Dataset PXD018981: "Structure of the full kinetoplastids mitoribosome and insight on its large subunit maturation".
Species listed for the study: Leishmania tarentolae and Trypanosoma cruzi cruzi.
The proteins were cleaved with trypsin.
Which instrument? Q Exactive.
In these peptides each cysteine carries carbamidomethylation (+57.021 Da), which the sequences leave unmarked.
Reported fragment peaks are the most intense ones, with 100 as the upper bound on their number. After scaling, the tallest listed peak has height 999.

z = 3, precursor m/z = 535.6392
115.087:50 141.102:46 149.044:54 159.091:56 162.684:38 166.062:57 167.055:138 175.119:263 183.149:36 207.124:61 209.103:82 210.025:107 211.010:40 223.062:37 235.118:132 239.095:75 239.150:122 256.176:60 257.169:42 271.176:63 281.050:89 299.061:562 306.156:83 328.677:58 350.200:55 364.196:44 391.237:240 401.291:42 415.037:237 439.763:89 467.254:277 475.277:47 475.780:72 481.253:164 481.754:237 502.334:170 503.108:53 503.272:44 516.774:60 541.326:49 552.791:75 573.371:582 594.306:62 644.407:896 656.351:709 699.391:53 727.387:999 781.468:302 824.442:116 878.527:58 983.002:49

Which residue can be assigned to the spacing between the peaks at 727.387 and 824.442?
Measured gap 97.055 versus residue mass 97.053: a match to proline (P).

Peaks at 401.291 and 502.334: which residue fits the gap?
The step is 101.043; threonine (T) has residue mass 101.048 and matches it.

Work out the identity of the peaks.
y1	175.119
y3	401.291
y4	502.334
y5	573.371
y6	644.407
y7	781.468
y7²⁺	391.237
y8	878.527
y8²⁺	439.763
y9²⁺	475.277
b2	256.176
b4	541.326
b5	656.351
b5²⁺	328.677
b6	727.387
b6²⁺	364.196
b7	824.442
b8²⁺	481.253
b9²⁺	516.774
y2-NH3	271.176
b2-NH3	239.150
b11-NH3²⁺	594.306
a6	699.391
int PH-CO	207.124
int HA	209.103
int PH	235.118
int APH	306.156
Imm-W	159.091

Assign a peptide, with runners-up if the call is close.
VRWVDAPHAATILR
Estimated probability: 0.99

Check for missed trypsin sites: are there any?
1, C-terminal to R2.

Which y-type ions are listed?
y1, y3, y4, y5, y6, y7, y8 and y9.

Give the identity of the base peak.
Identity of m/z 727.387: b6 - the first 6 residues (VRWVDA), charge 1+.

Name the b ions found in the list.
b2, b4, b5, b6, b7, b8 and b9.